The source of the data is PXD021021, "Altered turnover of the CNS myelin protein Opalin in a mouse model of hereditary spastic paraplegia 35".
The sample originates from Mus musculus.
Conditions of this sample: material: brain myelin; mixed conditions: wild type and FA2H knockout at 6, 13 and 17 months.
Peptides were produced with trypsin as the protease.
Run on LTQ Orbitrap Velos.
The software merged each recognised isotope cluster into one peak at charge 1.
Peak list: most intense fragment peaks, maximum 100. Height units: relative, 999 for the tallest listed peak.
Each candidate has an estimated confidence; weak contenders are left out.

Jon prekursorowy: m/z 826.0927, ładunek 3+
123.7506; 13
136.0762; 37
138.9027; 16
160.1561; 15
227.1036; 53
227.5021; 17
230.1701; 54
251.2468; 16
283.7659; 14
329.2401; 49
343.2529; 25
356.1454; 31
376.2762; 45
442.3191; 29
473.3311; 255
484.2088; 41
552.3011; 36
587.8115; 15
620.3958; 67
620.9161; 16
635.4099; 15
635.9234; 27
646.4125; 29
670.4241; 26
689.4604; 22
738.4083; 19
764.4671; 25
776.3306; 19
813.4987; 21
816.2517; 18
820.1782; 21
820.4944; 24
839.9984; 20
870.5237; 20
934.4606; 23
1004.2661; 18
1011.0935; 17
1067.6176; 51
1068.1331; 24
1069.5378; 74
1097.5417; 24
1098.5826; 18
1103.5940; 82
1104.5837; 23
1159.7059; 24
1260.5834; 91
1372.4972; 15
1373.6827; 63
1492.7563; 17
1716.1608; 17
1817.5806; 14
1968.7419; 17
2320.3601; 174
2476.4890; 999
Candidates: {"[TMT6plex]-VLGFC[Trioxidation]HYYLPEEQFPK[TMT6plex]": 0.90}
Chemical formula: C111[13C]8H172N22[15N]2O31S
Monoisotopic mass: 2475.2550 Da
Precursor mass error: +0.5 ppm
Bonds covered: 10 of 15
Protein: Sodium/potassium-transporting ATPase subunit alpha-3 (Atp1a3, Q6PIC6)
Protein positions: 542-557
Protein's organism: Mus musculus
Order not fixed by the main ion series: G3-F4, C5-H6, P10-Q13
Ion assignments: 136.08 is immonium Y, 230.17 is cleaved tag, 329.24 is b1, 356.15 is PEE internal, 376.28 is y1, 442.32 is b2, 473.33 is y2, 552.30 is y7²⁺, 620.40 is y3, 646.41 is b4, 934.46 is b6, 1069.54 is a7, 1097.54 is b7, 1103.59 is y7, 1260.58 is b8, 1373.68 is b9